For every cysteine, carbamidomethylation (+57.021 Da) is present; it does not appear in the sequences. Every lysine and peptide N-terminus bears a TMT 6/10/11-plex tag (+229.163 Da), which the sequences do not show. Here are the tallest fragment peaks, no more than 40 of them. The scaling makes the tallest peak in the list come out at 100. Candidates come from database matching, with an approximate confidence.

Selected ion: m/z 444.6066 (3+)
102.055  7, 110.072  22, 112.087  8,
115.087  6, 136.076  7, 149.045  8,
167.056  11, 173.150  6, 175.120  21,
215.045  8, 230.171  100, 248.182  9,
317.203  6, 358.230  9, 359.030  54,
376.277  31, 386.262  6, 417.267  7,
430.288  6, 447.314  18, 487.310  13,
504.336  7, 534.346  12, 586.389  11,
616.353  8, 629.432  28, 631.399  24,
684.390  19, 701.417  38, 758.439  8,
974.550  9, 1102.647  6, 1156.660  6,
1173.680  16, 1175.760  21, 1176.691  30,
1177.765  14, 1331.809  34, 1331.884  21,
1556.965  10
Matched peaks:
376.277 y1
447.314 y2
534.346 y3
631.399 y4
317.203 b1
430.288 b2
586.389 b3
701.417 b4
684.390 b4-NH3
1331.809 parent
112.087 imm R-NH3
230.171 intact tag
Rank 1: SLRDPSAK
Estimated confidence: near certain
Calculated mass: 1330.7974 Da
Precursor error: +0.4 ppm
Intensity explained: 45%
Cleavages seen: 7 of 7
From protein: Tryptophan--tRNA ligase, mitochondrial (WARS2, Q9UGM6)
Location: 219-226
Observed mass: 1330.798 Da
Order taken from the database: none

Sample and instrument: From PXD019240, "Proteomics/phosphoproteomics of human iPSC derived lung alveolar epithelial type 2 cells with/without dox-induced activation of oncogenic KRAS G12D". This one is from Homo sapiens. The digesting enzyme was trypsin. For these measurements the instrument was Q Exactive HF-X. Fragment m/z values are singly charged equivalents where a charge could be assigned, and as recorded otherwise.